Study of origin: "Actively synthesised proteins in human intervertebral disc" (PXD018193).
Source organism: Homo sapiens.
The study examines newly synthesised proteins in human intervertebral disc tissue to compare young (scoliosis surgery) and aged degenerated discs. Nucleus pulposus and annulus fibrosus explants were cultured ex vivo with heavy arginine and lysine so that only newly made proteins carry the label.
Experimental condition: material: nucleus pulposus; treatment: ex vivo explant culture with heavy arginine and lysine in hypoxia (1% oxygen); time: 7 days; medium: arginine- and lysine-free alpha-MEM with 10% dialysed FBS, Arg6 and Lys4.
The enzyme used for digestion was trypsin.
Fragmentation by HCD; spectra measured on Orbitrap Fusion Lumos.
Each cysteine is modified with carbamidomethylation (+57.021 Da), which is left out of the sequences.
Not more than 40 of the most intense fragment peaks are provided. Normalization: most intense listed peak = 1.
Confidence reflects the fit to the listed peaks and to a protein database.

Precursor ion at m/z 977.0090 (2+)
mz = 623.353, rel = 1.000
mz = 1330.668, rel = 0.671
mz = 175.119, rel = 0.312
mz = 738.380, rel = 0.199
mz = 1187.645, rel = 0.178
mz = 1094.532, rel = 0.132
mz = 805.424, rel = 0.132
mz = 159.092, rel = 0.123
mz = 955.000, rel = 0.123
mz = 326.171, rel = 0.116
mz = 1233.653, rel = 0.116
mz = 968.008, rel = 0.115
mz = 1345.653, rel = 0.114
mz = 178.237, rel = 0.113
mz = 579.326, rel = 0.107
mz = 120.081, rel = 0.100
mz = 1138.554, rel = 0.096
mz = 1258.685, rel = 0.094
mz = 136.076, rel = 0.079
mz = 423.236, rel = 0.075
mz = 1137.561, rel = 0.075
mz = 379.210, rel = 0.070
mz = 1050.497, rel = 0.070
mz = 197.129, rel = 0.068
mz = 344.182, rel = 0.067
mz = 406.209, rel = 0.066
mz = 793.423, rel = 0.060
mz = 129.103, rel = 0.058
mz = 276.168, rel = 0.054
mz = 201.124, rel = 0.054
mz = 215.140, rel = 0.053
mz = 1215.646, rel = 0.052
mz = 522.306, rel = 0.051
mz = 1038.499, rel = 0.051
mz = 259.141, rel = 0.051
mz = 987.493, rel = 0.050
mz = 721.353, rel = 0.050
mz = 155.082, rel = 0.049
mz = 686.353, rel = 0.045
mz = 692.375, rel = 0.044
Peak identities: none
Peptide candidates: unassigned
Observed mass: 1952.003 Da